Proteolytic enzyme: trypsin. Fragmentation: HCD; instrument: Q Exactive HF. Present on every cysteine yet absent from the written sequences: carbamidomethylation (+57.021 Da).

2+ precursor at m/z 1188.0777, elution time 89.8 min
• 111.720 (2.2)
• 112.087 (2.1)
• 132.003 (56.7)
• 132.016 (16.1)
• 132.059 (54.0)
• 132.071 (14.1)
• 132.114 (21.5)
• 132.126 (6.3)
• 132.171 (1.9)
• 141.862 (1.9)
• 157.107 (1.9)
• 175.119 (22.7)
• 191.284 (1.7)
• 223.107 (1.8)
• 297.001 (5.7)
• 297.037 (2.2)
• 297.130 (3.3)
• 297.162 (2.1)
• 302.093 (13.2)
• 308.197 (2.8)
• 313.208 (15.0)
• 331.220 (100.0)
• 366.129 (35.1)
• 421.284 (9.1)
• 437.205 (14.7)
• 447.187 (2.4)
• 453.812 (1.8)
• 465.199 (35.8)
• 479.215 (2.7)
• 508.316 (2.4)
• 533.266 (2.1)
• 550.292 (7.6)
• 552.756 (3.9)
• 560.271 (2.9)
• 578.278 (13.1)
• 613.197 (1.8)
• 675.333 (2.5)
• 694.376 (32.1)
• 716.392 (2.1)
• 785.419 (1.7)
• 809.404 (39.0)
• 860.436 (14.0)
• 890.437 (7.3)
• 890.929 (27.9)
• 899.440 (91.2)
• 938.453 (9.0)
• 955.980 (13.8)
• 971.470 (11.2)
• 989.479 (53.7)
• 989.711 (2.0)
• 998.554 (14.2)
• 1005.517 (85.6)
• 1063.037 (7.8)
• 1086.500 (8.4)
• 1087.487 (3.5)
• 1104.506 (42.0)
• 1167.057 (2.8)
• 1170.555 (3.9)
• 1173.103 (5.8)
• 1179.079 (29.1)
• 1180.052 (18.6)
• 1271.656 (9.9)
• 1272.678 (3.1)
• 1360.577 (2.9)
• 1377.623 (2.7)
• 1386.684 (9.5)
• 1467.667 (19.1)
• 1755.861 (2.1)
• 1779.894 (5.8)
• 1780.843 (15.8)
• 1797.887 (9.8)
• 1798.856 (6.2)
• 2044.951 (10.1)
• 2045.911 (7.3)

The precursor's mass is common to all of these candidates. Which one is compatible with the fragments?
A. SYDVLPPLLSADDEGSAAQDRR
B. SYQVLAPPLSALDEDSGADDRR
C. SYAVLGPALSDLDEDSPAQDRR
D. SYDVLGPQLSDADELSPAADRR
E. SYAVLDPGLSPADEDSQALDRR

Chosen: A (SYDVLPPLLSADDEGSAAQDRR).

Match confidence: 99%
Fragment matches: {"331.220": "y2+", "899.440": "y17++", "1005.517": "y19++", "989.479": "y9+", "1104.506": "y10+", "465.199": "b4+", "366.129": "b3+", "1179.079": "p-H2O++", "890.929": "y17-NH3++", "175.119": "y1+", "1780.843": "y17-NH3+", "313.208": "y2-H2O+", "437.205": "a4+", "998.554": "b9+", "860.436": "y8+", "955.980": "y18++", "578.278": "b5+", "971.470": "y9-H2O+", "2044.951": "b20+", "1271.656": "b12+", "1797.887": "y17+", "1386.684": "b13+", "421.284": "int(LPPL)", "1086.500": "y10-H2O+", "1063.037": "y20++", "550.292": "a5+", "890.437": "y17-H2O++", "1779.894": "y17-H2O+", "1087.487": "y10-NH3+", "1360.577": "y13-NH3+", "560.271": "b5-H2O+", "308.197": "int(LPP)", "1377.623": "y13+", "675.333": "b6+", "508.316": "int(PPLLS)", "447.187": "b4-H2O+", "716.392": "y6+", "112.087": "imm. R-NH3", "223.107": "a2+"}